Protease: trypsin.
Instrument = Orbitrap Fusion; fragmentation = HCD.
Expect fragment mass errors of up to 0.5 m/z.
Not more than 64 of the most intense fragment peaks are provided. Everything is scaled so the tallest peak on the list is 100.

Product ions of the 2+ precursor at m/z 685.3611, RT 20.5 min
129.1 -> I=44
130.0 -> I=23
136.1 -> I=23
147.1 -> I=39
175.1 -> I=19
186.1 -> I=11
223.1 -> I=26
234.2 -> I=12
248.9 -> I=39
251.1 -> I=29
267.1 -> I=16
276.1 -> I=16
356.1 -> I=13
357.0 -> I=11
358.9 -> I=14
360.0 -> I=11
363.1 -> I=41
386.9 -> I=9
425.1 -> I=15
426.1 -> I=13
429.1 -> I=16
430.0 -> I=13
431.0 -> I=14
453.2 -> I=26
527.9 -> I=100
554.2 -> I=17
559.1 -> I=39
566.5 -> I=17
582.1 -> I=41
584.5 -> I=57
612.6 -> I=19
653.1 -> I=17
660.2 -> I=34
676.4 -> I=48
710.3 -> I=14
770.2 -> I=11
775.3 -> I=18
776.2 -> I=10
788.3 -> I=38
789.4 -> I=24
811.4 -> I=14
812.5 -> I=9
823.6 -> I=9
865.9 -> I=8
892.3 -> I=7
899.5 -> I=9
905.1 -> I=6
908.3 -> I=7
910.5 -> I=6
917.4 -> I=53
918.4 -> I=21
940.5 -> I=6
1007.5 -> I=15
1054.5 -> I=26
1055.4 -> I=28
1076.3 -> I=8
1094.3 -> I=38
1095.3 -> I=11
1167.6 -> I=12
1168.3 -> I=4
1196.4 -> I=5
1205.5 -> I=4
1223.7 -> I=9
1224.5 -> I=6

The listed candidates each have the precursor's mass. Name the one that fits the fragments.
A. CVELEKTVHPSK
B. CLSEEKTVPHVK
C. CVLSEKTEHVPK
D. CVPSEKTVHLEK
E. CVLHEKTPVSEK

Select E (CVLHEKTPVSEK).

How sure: near certain
Marked peaks: 147.1 -> y1; 276.1 -> y2; 363.1 -> y3; 559.1 -> y5; 660.2 -> y6; 788.3 -> y7; 917.4 -> y8; 1054.5 -> y9; 527.9 -> y9++; 1167.6 -> y10; 584.5 -> y10++; 453.2 -> b4; 582.1 -> b5; 710.3 -> b6; 811.4 -> b7; 908.3 -> b8; 1007.5 -> b9; 1094.3 -> b10; 129.1 -> y1-H2O; 899.5 -> y8-H2O; 1076.3 -> b10-H2O; 1205.5 -> b11-H2O; 175.1 -> a2; 425.1 -> a4; 554.2 -> a5; 676.4 -> precursor-H2O++; 789.4 -> y7 isotope; 812.5 -> b7 isotope; 918.4 -> y8 isotope; 1095.3 -> b10 isotope